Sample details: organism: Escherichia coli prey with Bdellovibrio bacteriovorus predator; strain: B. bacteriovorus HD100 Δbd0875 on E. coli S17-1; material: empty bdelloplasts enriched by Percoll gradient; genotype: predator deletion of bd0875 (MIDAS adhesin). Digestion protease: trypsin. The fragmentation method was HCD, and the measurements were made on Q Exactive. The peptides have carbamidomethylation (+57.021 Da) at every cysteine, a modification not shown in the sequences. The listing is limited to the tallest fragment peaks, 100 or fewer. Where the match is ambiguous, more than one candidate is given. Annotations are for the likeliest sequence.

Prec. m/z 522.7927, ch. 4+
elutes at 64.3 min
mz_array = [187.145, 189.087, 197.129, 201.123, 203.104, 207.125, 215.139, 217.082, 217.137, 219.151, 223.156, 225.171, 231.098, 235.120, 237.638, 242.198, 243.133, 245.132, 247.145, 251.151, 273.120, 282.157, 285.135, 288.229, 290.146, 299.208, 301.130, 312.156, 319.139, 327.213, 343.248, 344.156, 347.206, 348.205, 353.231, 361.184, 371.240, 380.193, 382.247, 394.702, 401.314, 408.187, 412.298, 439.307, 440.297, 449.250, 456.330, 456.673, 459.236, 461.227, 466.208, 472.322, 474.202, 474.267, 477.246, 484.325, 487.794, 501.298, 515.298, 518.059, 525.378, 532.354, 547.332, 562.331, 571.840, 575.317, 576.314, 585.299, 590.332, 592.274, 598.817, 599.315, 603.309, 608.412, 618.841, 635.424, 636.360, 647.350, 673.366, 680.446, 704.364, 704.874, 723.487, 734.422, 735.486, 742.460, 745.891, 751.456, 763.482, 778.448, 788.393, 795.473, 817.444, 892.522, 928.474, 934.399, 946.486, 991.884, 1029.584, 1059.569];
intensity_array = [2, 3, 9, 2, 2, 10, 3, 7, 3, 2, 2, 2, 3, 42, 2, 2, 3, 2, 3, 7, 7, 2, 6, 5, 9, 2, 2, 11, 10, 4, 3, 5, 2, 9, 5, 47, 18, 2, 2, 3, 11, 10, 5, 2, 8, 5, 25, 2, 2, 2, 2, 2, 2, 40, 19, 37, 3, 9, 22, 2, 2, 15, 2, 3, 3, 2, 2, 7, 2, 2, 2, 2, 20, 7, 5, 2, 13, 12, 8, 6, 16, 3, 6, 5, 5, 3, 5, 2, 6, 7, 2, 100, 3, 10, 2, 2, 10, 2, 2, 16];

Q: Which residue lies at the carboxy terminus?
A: R (arginine).

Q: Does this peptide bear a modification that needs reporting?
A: The answer is no.

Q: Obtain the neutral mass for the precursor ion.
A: With 1.00728 as the proton mass, (m/z − 1.00728) × 4 = 2087.142 Da.

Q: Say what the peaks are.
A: y2 290.146 | y3 361.184 | y4 474.267 | y4++ 237.638 | y5 603.309 | y6 704.364 | y7 817.444 | y8 946.486 | y9 1059.569 | y10++ 598.817 | y11++ 647.350 | b3 371.240 | b4 484.325 | b6 680.446 | b7 795.473 | b8 892.522 | b9 1029.584 | b9++ 515.298 | b10++ 571.840 | b11++ 636.360 | y2-NH3 273.120 | y3-NH3 344.156 | y5-H2O 585.299 | y8-H2O 928.474 | b3-H2O 353.231 | b7-NH3 778.448 | b13-H2O++ 734.422 | a2 242.198 | a3 343.248 | a4 456.330 | internal IT-CO 187.145 | internal PV 197.129 | internal TE-CO 203.104 | internal PH-CO 207.125 | internal IT 215.139 | internal HL-CO 223.156 | internal TE 231.098 | internal PH 235.120 | internal LE 243.133 | internal HL 251.151 | internal PVD 312.156 | internal PHL 348.205 | internal HLE 380.193 | internal PHLE 477.246 | internal PHLEI 590.332 | y10++ 13C 599.315

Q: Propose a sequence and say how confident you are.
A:
1. RITLPVDPHLEITEIADR (confident)

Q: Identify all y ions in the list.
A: y2, y3, y4, y5, y6, y7, y8, y9, y10 and y11.